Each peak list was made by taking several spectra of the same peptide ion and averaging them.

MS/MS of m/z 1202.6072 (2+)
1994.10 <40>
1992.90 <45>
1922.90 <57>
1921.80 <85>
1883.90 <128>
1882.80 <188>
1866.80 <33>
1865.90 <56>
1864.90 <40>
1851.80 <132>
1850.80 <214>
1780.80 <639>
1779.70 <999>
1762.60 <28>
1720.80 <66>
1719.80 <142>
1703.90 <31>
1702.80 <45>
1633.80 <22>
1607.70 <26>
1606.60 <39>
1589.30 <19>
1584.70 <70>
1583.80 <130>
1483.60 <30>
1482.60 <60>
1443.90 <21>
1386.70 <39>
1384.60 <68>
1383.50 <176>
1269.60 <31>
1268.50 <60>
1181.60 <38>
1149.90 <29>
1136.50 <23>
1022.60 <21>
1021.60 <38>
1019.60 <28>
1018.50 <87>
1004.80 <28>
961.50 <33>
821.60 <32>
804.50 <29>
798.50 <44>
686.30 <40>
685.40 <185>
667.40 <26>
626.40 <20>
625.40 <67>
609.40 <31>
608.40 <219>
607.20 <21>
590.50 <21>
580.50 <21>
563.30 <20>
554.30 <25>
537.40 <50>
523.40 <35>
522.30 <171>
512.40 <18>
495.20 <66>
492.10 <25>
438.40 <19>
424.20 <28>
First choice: LNLAAAAPVTVDSYGYIYPYDK
Confidence in the match: firm
Runners-up: none found
Chemical formula: C113H166N24O34; Theoretical neutral mass: 2403.1998 Da; Intensity explained: 93%; Protein: Eukaryotic translation initiation factor 3 subunit D (moe1, O94236); Organism: Schizosaccharomyces pombe
Explained peaks:
y15 1779.70
y15 M+1 1780.80
b7-NH3 608.40
y16 1850.80
b18 1882.80
y5 685.40
y11 1383.50
y4 522.30
b17 1719.80
y16 M+1 1851.80
y13 1583.80
b18 M+1 1883.90
y8 1018.50
y17 1921.80
y13 M+1 1584.70
y11 M+1 1384.60
b7 625.40
b17 M+1 1720.80
y10 1268.50
y12 1482.60
y17 M+1 1922.90
b18-NH3 1865.90
b6-NH3 537.40
b17-NH3 1702.80
y18 1992.90
y6 798.50
y5 M+1 686.30
y18 M+1 1994.10
b18-H2O 1864.90
b16 1606.60
b14 1386.70
b11 1021.60
y9 1181.60
y4 M+1 523.40
b18-NH3 M+1 1866.80
b9 821.60
b7-NH3 M+1 609.40
y10 M+1 1269.60
b17-NH3 M+1 1703.90
y12 M+1 1483.60
b9-NH3 804.50
y15-NH3 1762.60
y8 M+1 1019.60
b16 M+1 1607.70
b6 554.30
b12 1136.50
b15 1443.90
b11 M+1 1022.60
b7-H2O 607.20
b7 M+1 626.40

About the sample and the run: Origin (species): Schizosaccharomyces pombe. Fragmentation was carried out by CID. Fragment tolerance: 0.5 m/z.